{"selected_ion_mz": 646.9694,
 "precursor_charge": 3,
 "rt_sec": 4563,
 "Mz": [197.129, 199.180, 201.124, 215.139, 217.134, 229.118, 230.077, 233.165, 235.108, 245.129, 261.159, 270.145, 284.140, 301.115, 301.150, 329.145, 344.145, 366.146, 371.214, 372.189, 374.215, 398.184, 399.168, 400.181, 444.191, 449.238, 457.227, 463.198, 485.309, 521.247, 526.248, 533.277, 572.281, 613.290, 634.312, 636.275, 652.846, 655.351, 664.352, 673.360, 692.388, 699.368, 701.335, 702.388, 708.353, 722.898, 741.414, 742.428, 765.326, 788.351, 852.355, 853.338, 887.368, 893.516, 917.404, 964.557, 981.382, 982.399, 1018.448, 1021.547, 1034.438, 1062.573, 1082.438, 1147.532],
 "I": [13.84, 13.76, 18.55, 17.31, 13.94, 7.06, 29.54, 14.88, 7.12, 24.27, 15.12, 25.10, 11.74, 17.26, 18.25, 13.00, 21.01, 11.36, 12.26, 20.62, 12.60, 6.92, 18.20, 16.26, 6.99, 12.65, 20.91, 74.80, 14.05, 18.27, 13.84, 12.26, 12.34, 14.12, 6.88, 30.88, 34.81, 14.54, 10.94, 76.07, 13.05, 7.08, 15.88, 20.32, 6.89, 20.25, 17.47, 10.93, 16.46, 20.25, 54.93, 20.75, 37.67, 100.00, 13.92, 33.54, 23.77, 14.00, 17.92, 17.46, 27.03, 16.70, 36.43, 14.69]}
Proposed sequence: SSLLDDLLTESEDM(ox)AQR
Match probability: 90%
Runners-up: none found
Elemental formula: C78H131N21O34S
Calculated monoisotopic mass: 1937.8888 Da
Mass error: -1.3 ppm
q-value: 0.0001
Matched peaks: b(3)-H2O (270.145), y(3) (374.215), y(4) (521.247), y(5)-CH4SO (572.281), b(6)-H2O (613.290), y(5) (636.275), y(6) (765.326), y(7)-CH4SO (788.351), y(7) (852.355), y(8) (981.382), y(9) (1082.438)

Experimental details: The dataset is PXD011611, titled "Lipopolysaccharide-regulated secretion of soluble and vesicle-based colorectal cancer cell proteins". Organism of origin: Homo sapiens. The peptides come from proteins digested with trypsin. The measurements used Q Exactive as the mass spectrometer and HCD for fragmentation.